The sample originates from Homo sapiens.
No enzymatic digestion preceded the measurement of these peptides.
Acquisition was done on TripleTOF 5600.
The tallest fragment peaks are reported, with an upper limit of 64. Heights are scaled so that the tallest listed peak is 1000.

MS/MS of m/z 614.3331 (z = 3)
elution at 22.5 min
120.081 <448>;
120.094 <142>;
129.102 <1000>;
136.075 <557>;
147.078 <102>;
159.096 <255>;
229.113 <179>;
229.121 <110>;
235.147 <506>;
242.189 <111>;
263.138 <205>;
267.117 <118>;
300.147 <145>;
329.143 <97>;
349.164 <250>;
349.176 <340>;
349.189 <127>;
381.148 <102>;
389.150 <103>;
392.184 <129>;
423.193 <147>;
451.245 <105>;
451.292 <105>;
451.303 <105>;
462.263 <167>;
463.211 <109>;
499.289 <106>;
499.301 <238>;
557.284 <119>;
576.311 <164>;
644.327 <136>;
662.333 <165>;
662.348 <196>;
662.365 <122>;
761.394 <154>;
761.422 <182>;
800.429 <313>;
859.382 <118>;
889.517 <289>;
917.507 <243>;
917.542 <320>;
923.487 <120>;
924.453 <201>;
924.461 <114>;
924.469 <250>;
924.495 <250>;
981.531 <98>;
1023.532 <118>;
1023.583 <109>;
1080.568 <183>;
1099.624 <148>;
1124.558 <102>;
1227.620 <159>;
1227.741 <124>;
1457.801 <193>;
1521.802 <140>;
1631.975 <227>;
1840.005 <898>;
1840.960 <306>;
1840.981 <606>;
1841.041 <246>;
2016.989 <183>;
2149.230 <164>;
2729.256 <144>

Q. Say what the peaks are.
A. 349.176 y3+ +KDS, 462.263 y4+ +I, 662.333 y6+ +EA, 761.394 y7+ +V, 924.469 y8+ +Y, 1023.532 y9+ +V, 1124.558 y10+ +T, 499.301 b4+, 917.507 b8+, 1080.568 b9+ +Y, 644.327 y6-H2O+, 120.081 b2-NH3++, 800.429 b7-H2O+, 889.517 a8+, 1840.981 p+, 392.184 int(YVE), 463.211 int(YVEA), 136.075 imm. Y

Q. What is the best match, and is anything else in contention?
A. RVKDFATVYVEAIKDS (prob. 99%)